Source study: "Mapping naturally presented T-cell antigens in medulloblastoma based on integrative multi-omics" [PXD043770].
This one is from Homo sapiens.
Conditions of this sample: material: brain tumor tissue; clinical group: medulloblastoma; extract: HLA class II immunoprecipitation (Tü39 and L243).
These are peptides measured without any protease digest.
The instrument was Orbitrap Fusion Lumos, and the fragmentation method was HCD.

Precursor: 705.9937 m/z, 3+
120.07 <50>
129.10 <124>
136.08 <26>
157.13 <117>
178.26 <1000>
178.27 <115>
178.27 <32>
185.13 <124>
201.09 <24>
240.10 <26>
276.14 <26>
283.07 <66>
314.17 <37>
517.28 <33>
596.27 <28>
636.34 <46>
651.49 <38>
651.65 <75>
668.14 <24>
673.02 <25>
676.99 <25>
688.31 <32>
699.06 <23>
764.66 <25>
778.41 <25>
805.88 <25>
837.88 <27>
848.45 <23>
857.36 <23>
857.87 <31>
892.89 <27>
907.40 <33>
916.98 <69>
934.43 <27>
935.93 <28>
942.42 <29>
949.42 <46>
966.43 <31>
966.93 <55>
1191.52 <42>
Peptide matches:
#1 LAEQAERYDDM[Oxidation]ASAMKAVT (confidence 0.65)
#2 LAEQAERYDDMASAM[Oxidation]KAVT (confidence 0.25)
These differ only in where the modification sits.
Observed mass: 2114.959 Da
Peak annotations under the best match: y1 (120.07), immonium Y (136.08), a2 (157.13), b2 (185.13), b3 (314.17), b10^2 (596.27), y8 (778.41), y15-CH4SO^2 (805.88), y15^2 (837.88), y17-CH4SO^2 (934.43), b17^2 (949.42), y17^2 (966.43), y17^2+i (966.93), b10 (1191.52)